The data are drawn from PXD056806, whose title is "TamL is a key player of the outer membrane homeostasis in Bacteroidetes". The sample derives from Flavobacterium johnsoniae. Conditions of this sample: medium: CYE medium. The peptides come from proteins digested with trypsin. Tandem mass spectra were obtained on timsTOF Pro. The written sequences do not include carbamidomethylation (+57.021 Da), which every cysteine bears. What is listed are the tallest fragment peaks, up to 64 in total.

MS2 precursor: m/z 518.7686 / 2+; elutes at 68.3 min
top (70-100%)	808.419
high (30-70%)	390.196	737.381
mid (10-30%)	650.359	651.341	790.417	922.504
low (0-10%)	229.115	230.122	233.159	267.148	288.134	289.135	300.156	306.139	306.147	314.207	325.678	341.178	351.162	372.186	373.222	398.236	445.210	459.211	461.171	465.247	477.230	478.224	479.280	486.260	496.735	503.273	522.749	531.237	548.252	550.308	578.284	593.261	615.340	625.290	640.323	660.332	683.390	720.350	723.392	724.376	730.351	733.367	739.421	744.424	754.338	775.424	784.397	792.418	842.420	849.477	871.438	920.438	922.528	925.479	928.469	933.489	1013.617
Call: DLASFLENK, 99%
PTMs: none
Elemental formula: C46H73N11O16
Monoisotopic mass: 1035.5237 Da
Matched intensity: 56%
Bond coverage: 5 of 8
Protein: Beta-glucosidase (SAMN05444388_104193, A0A1M5MJ24)
Protein positions: 753-761
Protein's organism: Flavobacterium johnsoniae
Precursor neutral mass: 1035.523 Da
Peak identities: 229.115 = b2; 300.156 = b3; 325.678 = y5++; 372.186 = y3-H2O; 390.196 = y3; 477.230 = internal SFLE; 486.260 = y4-NH3; 503.273 = y4; 650.359 = y5; 720.350 = y6-NH3; 737.381 = y6; 790.417 = y7-H2O; 808.419 = y7